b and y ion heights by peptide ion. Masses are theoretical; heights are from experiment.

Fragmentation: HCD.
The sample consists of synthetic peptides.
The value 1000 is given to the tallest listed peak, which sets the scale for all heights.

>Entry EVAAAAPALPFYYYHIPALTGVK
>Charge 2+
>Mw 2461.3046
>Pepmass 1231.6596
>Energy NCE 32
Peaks
MZ 229.118; ab 186; ann b2
MZ 300.155; ab 300; ann b3
MZ 303.203; ab 69; ann y3
MZ 371.193; ab 323; ann b4
MZ 442.230; ab 498; ann b5
MZ 513.267; ab 272; ann b6
MZ 681.357; ab 95; ann b8
MZ 685.424; ab 1000; ann y7
MZ 794.441; ab 109; ann b9
MZ 798.508; ab 199; ann y8
MZ 834.943; ab 317; ann y14^2
MZ 935.567; ab 300; ann y9
MZ 975.530; ab 437; ann y17^2
MZ 1098.631; ab 191; ann y10
MZ 1261.694; ab 125; ann y11
MZ 1424.757; ab 81; ann y12
MZ 1668.878; ab 795; ann y14
MZ 1950.052; ab 345; ann y17
$$$$

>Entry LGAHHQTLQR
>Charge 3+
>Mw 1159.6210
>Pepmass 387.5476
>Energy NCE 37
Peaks
MZ 171.113; ab 154; ann b2
MZ 175.119; ab 709; ann y1
MZ 242.150; ab 175; ann b3
MZ 303.178; ab 193; ann y2
MZ 391.717; ab 244; ann y6^2
MZ 460.246; ab 191; ann y7^2
MZ 517.309; ab 800; ann y4
MZ 645.368; ab 958; ann y5
MZ 782.427; ab 1000; ann y6
$$$$

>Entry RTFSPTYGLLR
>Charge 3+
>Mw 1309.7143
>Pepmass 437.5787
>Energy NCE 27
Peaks
MZ 175.119; ab 85; ann y1
MZ 201.147; ab 10; ann y3^2
MZ 229.658; ab 3; ann y4^2
MZ 246.632; ab 15; ann b4^2
MZ 258.156; ab 16; ann b2
MZ 288.203; ab 102; ann y2
MZ 295.158; ab 13; ann b5^2
MZ 311.190; ab 76; ann y5^2
MZ 345.682; ab 32; ann b6^2
MZ 401.287; ab 122; ann y3
MZ 405.224; ab 161; ann b3
MZ 410.240; ab 65; ann y7^2
MZ 455.725; ab 8; ann b8^2
MZ 458.309; ab 1000; ann y4
MZ 492.257; ab 820; ann b4
MZ 589.309; ab 11; ann b5
MZ 621.372; ab 676; ann y5
MZ 690.357; ab 329; ann b6
MZ 722.420; ab 151; ann y6
MZ 819.472; ab 32; ann y7
MZ 853.420; ab 8; ann b7
MZ 910.442; ab 24; ann b8
$$$$

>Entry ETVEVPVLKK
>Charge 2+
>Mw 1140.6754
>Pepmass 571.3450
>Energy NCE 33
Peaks
MZ 147.113; ab 426; ann y1
MZ 231.098; ab 129; ann b2
MZ 275.208; ab 265; ann y2
MZ 330.166; ab 84; ann b3
MZ 388.292; ab 139; ann y3
MZ 456.300; ab 89; ann y8^2
MZ 459.209; ab 56; ann b4
MZ 584.413; ab 1000; ann y5
MZ 683.481; ab 300; ann y6
MZ 812.524; ab 449; ann y7
MZ 911.592; ab 267; ann y8
$$$$

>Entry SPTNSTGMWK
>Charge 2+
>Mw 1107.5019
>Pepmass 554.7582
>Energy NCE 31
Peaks
MZ 147.113; ab 371; ann y1
MZ 185.092; ab 397; ann b2
MZ 286.140; ab 55; ann b3
MZ 333.192; ab 334; ann y2
MZ 400.183; ab 34; ann b4
MZ 464.233; ab 46; ann y3
MZ 511.242; ab 1000; ann y9^2
MZ 521.254; ab 189; ann y4
MZ 622.302; ab 234; ann y5
MZ 709.334; ab 593; ann y6
MZ 823.377; ab 708; ann y7
MZ 924.424; ab 812; ann y8
$$$$

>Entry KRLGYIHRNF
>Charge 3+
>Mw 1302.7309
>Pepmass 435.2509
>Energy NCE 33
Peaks
MZ 166.086; ab 394; ann y1
MZ 285.203; ab 87; ann b2
MZ 287.148; ab 373; ann y4^2
MZ 309.690; ab 68; ann b5^2
MZ 434.761; ab 68; ann b7^2
MZ 436.230; ab 355; ann y3
MZ 455.309; ab 116; ann b4
MZ 569.833; ab 112; ann b9^2
MZ 573.289; ab 1000; ann y4
MZ 588.325; ab 78; ann y9^2
MZ 618.372; ab 479; ann b5
MZ 686.373; ab 149; ann y5
MZ 731.456; ab 116; ann b6
$$$$

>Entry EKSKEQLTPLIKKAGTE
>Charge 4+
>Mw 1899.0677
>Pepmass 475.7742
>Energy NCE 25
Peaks
MZ 148.060; ab 438; ann y1
MZ 173.092; ab 26; ann b3^2
MZ 244.129; ab 22; ann b6^3
MZ 317.182; ab 77; ann y6^2
MZ 373.724; ab 64; ann y7^2
MZ 472.756; ab 81; ann b8^2
MZ 476.608; ab 1000; ann y13^3
MZ 478.792; ab 216; ann y9^2
MZ 505.262; ab 112; ann y5
MZ 529.316; ab 137; ann y10^2
MZ 548.317; ab 903; ann y15^3
MZ 577.824; ab 100; ann b10^2
MZ 585.012; ab 131; ann b16^3
MZ 585.858; ab 159; ann y11^2
MZ 591.016; ab 117; ann y16^3
MZ 633.357; ab 312; ann y6
MZ 634.366; ab 81; ann b11^2
MZ 649.888; ab 56; ann y12^2
MZ 714.409; ab 72; ann y13^2
MZ 746.441; ab 105; ann y7
MZ 956.578; ab 28; ann y9
$$$$

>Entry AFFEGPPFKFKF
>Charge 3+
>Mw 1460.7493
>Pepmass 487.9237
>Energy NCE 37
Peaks
MZ 166.086; ab 1000; ann y1
MZ 219.113; ab 411; ann b2
MZ 294.181; ab 347; ann y2
MZ 366.181; ab 33; ann b3
MZ 407.237; ab 165; ann y6^2
MZ 441.250; ab 177; ann y3
MZ 455.763; ab 371; ann y7^2
MZ 484.274; ab 134; ann y8^2
MZ 548.795; ab 63; ann y9^2
MZ 569.345; ab 363; ann y4
MZ 622.329; ab 30; ann y10^2
MZ 716.413; ab 151; ann y5
MZ 813.466; ab 781; ann y6
MZ 910.519; ab 333; ann y7
MZ 967.540; ab 358; ann y8
MZ 1096.583; ab 96; ann y9
$$$$

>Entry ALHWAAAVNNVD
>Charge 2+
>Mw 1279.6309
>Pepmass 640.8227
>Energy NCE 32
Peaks
MZ 134.045; ab 35; ann y1
MZ 233.113; ab 117; ann y2
MZ 322.187; ab 345; ann b3
MZ 361.193; ab 34; ann b7^2
MZ 410.727; ab 26; ann b8^2
MZ 467.748; ab 82; ann b9^2
MZ 508.267; ab 178; ann b4
MZ 524.770; ab 197; ann b10^2
MZ 574.304; ab 32; ann b11^2
MZ 579.304; ab 225; ann b5
MZ 650.341; ab 436; ann b6
MZ 721.378; ab 1000; ann b7
MZ 820.446; ab 552; ann b8
MZ 934.489; ab 353; ann b9
MZ 1048.532; ab 316; ann b10
$$$$

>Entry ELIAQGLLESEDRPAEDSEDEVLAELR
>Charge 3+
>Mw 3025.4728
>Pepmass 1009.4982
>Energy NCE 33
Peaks
MZ 175.119; ab 213; ann y1
MZ 243.134; ab 1000; ann b2
MZ 288.203; ab 323; ann y2
MZ 356.218; ab 331; ann b3
MZ 417.246; ab 54; ann y3
MZ 427.255; ab 134; ann b4
MZ 488.283; ab 85; ann y4
MZ 601.367; ab 118; ann y5
MZ 612.335; ab 83; ann b6
MZ 700.435; ab 96; ann y6
MZ 725.419; ab 59; ann b7
MZ 727.878; ab 108; ann b13^2
MZ 829.478; ab 240; ann y7
MZ 864.924; ab 305; ann y15^2
MZ 922.437; ab 161; ann y16^2
MZ 944.505; ab 99; ann y8
MZ 986.958; ab 54; ann y17^2
MZ 1030.474; ab 306; ann y18^2
MZ 1094.996; ab 214; ann y19^2
MZ 1151.538; ab 336; ann y20^2
MZ 1160.579; ab 212; ann y10
MZ 1208.080; ab 130; ann y21^2
MZ 1236.590; ab 511; ann y22^2
MZ 1275.606; ab 76; ann y11
MZ 1300.620; ab 158; ann y23^2
MZ 1336.138; ab 262; ann y24^2
MZ 1454.749; ab 72; ann b13
MZ 1572.739; ab 106; ann y14
$$$$

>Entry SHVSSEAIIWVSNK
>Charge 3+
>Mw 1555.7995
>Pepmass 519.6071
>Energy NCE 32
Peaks
MZ 147.113; ab 114; ann y1
MZ 225.098; ab 131; ann b2
MZ 261.156; ab 85; ann y2
MZ 317.171; ab 21; ann y5^2
MZ 324.167; ab 176; ann b3
MZ 348.188; ab 339; ann y3
MZ 349.659; ab 60; ann b7^2
MZ 373.713; ab 58; ann y6^2
MZ 411.199; ab 72; ann b4
MZ 447.256; ab 316; ann y4
MZ 498.231; ab 40; ann b5
MZ 627.273; ab 247; ann b6
MZ 633.336; ab 634; ann y5
MZ 698.310; ab 1000; ann b7
MZ 746.420; ab 308; ann y6
MZ 811.394; ab 480; ann b8
MZ 859.504; ab 38; ann y7
MZ 924.479; ab 121; ann b9
$$$$

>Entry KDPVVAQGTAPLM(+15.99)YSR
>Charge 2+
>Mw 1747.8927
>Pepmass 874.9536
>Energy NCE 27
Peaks
MZ 244.129; ab 328; ann b2
MZ 262.151; ab 91; ann y2
MZ 440.250; ab 176; ann b4
MZ 539.319; ab 331; ann b5
MZ 610.356; ab 132; ann b6
MZ 738.414; ab 192; ann b7
MZ 753.393; ab 758; ann y14^2
MZ 782.387; ab 447; ann y6
MZ 853.424; ab 208; ann y7
MZ 954.471; ab 165; ann y8
MZ 967.521; ab 126; ann b10
MZ 1011.493; ab 678; ann y9
MZ 1139.551; ab 542; ann y10
MZ 1210.589; ab 1000; ann y11
MZ 1309.657; ab 522; ann y12
MZ 1505.778; ab 166; ann y14
$$$$

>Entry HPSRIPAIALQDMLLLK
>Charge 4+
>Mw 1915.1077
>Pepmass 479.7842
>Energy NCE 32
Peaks
MZ 147.113; ab 133; ann y1
MZ 235.119; ab 77; ann b2
MZ 243.686; ab 4; ann y4^2
MZ 260.197; ab 178; ann y2
MZ 296.172; ab 4; ann b5^2
MZ 309.206; ab 5; ann y5^2
MZ 344.698; ab 17; ann b6^2
MZ 366.720; ab 20; ann y6^2
MZ 373.281; ab 178; ann y3
MZ 380.217; ab 162; ann b7^2
MZ 436.759; ab 398; ann b8^2
MZ 472.277; ab 1000; ann b9^2
MZ 478.252; ab 5; ann b4
MZ 486.365; ab 190; ann y4
MZ 528.819; ab 219; ann b10^2
MZ 591.336; ab 26; ann b5
MZ 592.849; ab 49; ann b11^2
MZ 617.405; ab 101; ann y5
MZ 650.362; ab 186; ann b12^2
MZ 715.882; ab 15; ann b13^2
MZ 732.432; ab 292; ann y6
MZ 759.426; ab 86; ann b7
MZ 860.491; ab 63; ann y7
MZ 872.510; ab 49; ann b8
MZ 943.547; ab 134; ann b9
MZ 973.575; ab 6; ann y8
MZ 1056.631; ab 15; ann b10
$$$$

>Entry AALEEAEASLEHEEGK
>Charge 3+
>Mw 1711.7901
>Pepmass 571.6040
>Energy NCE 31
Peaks
MZ 143.081; ab 383; ann b2
MZ 147.113; ab 54; ann y1
MZ 204.134; ab 231; ann y2
MZ 256.166; ab 255; ann b3
MZ 300.143; ab 17; ann y5^2
MZ 333.177; ab 90; ann y3
MZ 364.664; ab 13; ann y6^2
MZ 385.208; ab 81; ann b4
MZ 421.206; ab 28; ann y7^2
MZ 462.219; ab 103; ann y4
MZ 464.722; ab 110; ann y8^2
MZ 500.241; ab 214; ann y9^2
MZ 514.251; ab 36; ann b5
MZ 564.762; ab 216; ann y10^2
MZ 585.288; ab 17; ann b6
MZ 599.278; ab 225; ann y5
MZ 600.281; ab 613; ann y11^2
MZ 664.802; ab 946; ann y12^2
MZ 714.330; ab 12; ann b7
MZ 728.321; ab 189; ann y6
MZ 729.323; ab 1000; ann y13^2
MZ 785.865; ab 567; ann y14^2
MZ 821.384; ab 93; ann y15^2
MZ 841.405; ab 139; ann y7
MZ 928.437; ab 336; ann y8
MZ 999.474; ab 302; ann y9
MZ 1128.517; ab 131; ann y10
MZ 1199.554; ab 97; ann y11
MZ 1328.596; ab 50; ann y12
MZ 1457.639; ab 11; ann y13
$$$$